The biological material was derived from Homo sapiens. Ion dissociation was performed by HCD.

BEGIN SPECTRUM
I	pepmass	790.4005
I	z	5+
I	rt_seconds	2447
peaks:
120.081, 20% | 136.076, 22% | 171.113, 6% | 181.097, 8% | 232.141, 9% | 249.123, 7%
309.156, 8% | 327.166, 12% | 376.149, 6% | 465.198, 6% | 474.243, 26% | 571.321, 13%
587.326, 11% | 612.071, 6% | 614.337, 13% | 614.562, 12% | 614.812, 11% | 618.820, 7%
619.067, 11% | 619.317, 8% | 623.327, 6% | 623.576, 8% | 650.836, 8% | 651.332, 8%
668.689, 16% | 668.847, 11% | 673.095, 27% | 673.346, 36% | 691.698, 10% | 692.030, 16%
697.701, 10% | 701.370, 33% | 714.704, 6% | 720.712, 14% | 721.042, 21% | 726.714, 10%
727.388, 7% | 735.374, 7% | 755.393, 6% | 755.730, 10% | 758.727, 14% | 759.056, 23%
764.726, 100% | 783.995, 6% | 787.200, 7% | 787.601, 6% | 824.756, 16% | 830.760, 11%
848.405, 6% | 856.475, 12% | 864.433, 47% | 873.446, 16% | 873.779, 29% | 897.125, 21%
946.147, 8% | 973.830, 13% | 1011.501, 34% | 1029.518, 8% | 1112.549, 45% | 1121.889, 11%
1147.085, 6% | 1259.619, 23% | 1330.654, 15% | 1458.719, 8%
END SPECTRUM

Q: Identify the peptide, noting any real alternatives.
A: ARRHQHSRLIIEVDEYSSNPTQAFTFYNINQGR
Match confidence: 99%
Other possibilities: -

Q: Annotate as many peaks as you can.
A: 764.726 is b19^3+, 864.433 is y7, 1112.549 is y9, 1011.501 is y8, 701.370 is y6, 474.243 is y4, 1259.619 is y10, 136.076 is Y immonium, 897.125 is b23^3+, 120.081 is F immonium, 668.689 is b16^3+, 1330.654 is y11, 614.337 is b15^3+, 571.321 is b14^3+, 327.166 is internal-PTQ, 856.475 is b14^2+, 587.326 is y5, 830.760 is b21^3+, 697.701 is b17^3+, 726.714 is b18^3+, 232.141 is y2, 1458.719 is y12, 946.147 is b24^3+, 309.156 is internal-PTQ-H2O, 249.123 is internal-FT

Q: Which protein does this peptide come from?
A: Metallophosphoesterase domain-containing protein 1 (MPPED1, O15442), residues 35 to 67.